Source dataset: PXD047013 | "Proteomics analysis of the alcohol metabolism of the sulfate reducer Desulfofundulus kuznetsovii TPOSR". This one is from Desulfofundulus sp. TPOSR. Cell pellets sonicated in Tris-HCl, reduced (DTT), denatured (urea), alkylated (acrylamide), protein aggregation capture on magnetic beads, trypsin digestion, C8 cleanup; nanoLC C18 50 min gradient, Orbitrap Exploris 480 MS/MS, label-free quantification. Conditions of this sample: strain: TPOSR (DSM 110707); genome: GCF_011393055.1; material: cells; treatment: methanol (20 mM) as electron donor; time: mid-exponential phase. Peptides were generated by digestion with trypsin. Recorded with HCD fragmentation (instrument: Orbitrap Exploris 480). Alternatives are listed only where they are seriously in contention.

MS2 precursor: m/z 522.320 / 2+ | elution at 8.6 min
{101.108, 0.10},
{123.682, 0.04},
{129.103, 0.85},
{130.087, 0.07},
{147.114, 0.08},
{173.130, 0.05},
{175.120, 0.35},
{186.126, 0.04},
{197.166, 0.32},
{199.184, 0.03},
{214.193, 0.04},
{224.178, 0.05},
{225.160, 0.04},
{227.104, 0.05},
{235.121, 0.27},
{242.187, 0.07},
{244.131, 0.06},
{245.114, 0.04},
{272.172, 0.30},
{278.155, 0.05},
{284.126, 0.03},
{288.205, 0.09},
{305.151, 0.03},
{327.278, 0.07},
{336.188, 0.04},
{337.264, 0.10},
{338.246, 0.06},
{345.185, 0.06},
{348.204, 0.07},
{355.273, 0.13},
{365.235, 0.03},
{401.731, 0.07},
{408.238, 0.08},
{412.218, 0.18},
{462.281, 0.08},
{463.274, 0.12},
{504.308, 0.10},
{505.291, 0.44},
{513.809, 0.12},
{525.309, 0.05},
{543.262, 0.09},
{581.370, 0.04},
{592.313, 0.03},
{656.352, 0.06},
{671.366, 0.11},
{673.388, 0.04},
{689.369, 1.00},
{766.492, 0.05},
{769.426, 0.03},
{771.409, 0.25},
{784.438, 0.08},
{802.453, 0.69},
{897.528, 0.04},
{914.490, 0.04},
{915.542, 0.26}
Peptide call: KILPEGKMK - 99%
Mods: none
Calculated monoisotopic mass: 1042.6209 Da
Share of listed intensity explained: 63%
From protein: Putative septation protein SpoVG (spoVG, A0A1M6CUM7)
Neutral mass: 1042.625 Da
Stretches of unproven order: G6-K7
Fragment annotation: 689.369 y6, 129.103 y1-H2O, 802.453 y7, 915.542 y8, 412.218 int. PEGK, 355.273 b3, 513.809 prec-NH3++, 463.274 y4, 671.366 y6-H2O, 101.108 a1, 337.264 b3-H2O, 543.262 int. PEGKM, 147.114 y1, 784.438 y7-H2O, 130.087 y1-NH3, 327.278 a3, 242.187 b2, 401.731 y7++, 338.246 b3-NH3, 345.185 y6++, 224.178 b2-H2O, 278.155 y2, 227.104 int. PE, 766.492 b7, 214.193 a2, 897.528 b8, 225.160 b2-NH3, 581.370 b5, 186.126 int. GK, 336.188 y6-H2O++, 592.313 y5, 284.126 int. PEG